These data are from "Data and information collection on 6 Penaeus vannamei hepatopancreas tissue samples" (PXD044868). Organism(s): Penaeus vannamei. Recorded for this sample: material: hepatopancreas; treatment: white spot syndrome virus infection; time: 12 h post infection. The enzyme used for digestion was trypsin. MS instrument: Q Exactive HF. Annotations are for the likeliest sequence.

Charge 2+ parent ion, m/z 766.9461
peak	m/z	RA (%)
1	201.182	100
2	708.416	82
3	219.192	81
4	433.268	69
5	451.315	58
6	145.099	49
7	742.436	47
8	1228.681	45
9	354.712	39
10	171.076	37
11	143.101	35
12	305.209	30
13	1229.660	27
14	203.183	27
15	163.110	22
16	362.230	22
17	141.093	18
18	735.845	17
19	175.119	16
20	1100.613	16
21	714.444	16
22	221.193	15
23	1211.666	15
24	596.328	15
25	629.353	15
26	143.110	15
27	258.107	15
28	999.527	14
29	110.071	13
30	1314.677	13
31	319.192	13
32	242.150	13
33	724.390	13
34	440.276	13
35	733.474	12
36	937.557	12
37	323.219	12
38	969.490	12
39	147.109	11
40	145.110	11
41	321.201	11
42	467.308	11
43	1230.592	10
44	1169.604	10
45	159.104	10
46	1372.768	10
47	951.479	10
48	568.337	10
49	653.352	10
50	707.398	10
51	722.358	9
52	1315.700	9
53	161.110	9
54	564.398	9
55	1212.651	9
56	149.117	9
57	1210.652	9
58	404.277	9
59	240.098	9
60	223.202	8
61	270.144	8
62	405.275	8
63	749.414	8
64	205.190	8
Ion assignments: 305.209 (cleaved tag), 405.275 (a1+), 433.268 (b1+), 451.315 (y1+), 564.398 (y2+), 568.337 (a2+), 596.328 (b2+), 653.352 (b3+), 724.390 (b4+), 937.557 (y7+), 951.479 (b7-H2O+), 969.490 (b7+), 1100.613 (y8+)
Plausible peptides:
* [iTRAQ8plex]-QYGASGTIK[iTRAQ8plex] (firm)
PTMs: an iTRAQ 8-plex tag on the N-terminus and an iTRAQ 8-plex tag on K9; Chemical formula: C54[13C]14H113N17[15N]2O20; Calculated mass: 1531.8820 Da; Mass error: -2.8 ppm; Matched intensity: 20%; Protein: Innexin (inx, A0A423TV66); Position in protein: 244-252; Taxon: Penaeus vannamei; Observed mass: 1531.878 Da; Order taken from the database: S5-T7